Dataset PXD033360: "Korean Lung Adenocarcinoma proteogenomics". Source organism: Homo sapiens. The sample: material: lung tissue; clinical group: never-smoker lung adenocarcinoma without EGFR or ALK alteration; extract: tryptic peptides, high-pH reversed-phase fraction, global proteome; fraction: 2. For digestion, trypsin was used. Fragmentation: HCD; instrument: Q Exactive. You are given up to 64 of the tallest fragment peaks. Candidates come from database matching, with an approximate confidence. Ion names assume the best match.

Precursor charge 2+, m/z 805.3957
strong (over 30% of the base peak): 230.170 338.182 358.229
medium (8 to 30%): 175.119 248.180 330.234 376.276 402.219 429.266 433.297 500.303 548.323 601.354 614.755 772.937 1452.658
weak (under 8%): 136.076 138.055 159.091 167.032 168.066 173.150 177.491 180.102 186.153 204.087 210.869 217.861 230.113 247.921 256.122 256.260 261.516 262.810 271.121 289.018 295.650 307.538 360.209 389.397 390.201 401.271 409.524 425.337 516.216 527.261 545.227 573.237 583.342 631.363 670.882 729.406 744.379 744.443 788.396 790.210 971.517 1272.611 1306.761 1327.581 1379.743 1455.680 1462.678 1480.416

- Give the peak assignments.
  175.12	y1
338.18	y2
358.23	b1
429.27	b2
500.30	b3
601.35	b4
729.41	b5
971.52	b7
1272.61	b9
583.34	b4-H2O
330.23	a1
401.27	a2
136.08	imm(Y)
159.09	imm(W)
230.17	intact tag

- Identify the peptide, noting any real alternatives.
  1. (tmt)-QAATQQNWDYR (prob. 99%)

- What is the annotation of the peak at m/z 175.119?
  m/z 175.119 is y1: the last residue (R), charge 1+.

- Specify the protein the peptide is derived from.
  DDB1- and CUL4-associated factor 11 (DCAF11, Q8TEB1), residues 398 to 408.